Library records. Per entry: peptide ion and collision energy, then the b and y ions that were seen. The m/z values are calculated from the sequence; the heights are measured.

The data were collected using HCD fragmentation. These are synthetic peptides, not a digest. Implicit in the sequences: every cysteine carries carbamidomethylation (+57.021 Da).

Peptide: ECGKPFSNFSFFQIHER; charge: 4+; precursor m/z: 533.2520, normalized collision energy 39
175.119	52	y1
221.114	14	y3(2+)
277.656	3	y4(2+)
290.081	5	b2
304.162	36	y2
341.685	6	y5(2+)
415.219	30	y6(2+)
441.220	100	y3
442.219	22	y10(3+)
488.754	19	y7(2+)
532.270	13	y8(2+)
554.305	89	y4
605.804	4	y9(2+)
682.363	92	y5
706.341	4	y11(2+)
779.875	2	y12(2+)
829.432	85	y6
976.500	29	y7
1063.532	28	y8
1210.600	6	y9
1411.675	2	y11

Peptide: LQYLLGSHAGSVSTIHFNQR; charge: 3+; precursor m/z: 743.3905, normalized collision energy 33
175.119	18	y1
242.150	100	b2
303.178	7	y2
351.178	18	y5(2+)
405.213	47	b3
417.220	15	y3
501.759	6	y8(2+)
518.297	5	b4
564.289	43	y4
564.296	43	b11(2+)
658.839	10	y12(2+)
701.348	61	y5
727.368	18	y13(2+)
770.884	16	y14(2+)
799.395	34	y15(2+)
814.432	13	y6
855.937	33	y16(2+)
912.479	25	y17(2+)
912.494	25	b8
915.480	16	y7
994.011	39	y18(2+)
1002.512	33	y8
1101.580	10	y9
1188.612	8	y10
1245.633	47	y11
1316.671	31	y12

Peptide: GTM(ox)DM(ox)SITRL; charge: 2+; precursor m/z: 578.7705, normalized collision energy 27
132.102	4	y1
159.076	12	b2
288.203	29	y2
306.112	8	b3
368.705	2	y6(2+)
389.251	63	y3
421.139	11	b4
426.218	2	y7(2+)
499.736	100	y8(2+)
502.335	27	y4
513.223	23	b9(2+)
550.260	21	y9(2+)
568.174	10	b5
589.367	63	y5
655.206	3	b6
736.402	39	y6
768.290	4	b7
851.429	97	y7
869.338	2	b8
998.465	31	y8

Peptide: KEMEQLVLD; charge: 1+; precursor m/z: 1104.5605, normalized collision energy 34
247.129	8	y2
258.145	24	b2
518.228	32	b4
646.286	46	b5
759.371	97	b6
858.439	100	b7
971.523	33	b8